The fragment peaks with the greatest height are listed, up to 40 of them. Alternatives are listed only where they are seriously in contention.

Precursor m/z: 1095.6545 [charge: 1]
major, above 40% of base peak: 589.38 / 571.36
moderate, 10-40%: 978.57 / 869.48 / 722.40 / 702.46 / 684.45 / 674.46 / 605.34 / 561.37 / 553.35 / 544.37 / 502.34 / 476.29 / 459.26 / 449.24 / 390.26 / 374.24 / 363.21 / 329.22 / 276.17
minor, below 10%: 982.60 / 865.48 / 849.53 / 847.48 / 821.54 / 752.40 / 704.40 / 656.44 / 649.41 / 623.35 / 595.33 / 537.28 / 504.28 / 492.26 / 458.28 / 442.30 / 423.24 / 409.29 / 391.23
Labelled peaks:
722.40  y6
869.48  y7 +F
374.24  b3 +ILF
502.34  b4 +K
589.38  b5 +S
702.46  b6 +I
849.53  b7 +F
978.57  b8 +E
704.40  y6-H2O
571.36  b5-H2O
684.45  b6-H2O
561.37  a5
674.46  a6
821.54  a7
276.17  FK internal
329.22  KSI internal
363.21  FKS internal
476.29  LFKS internal
Call: ILFKSIFEV
Confidence: almost certain
Mods: none | Intensity explained: 71% | Bonds covered: 7 of 8 | Source protein: Gap junction alpha-1 protein (GJA1, P17302) | Observed mass: 1094.647 Da

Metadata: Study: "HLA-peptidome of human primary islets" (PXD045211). Sample source (organism): Homo sapiens. Experimental condition: material: pancreatic islets; clinical group: non-diabetic donor; treatment: none (untreated); extract: HLA class I-bound peptides (W6/32 immunoprecipitation). The peptides went into the measurement without being digested by a protease. The instrument used was timsTOF SCP.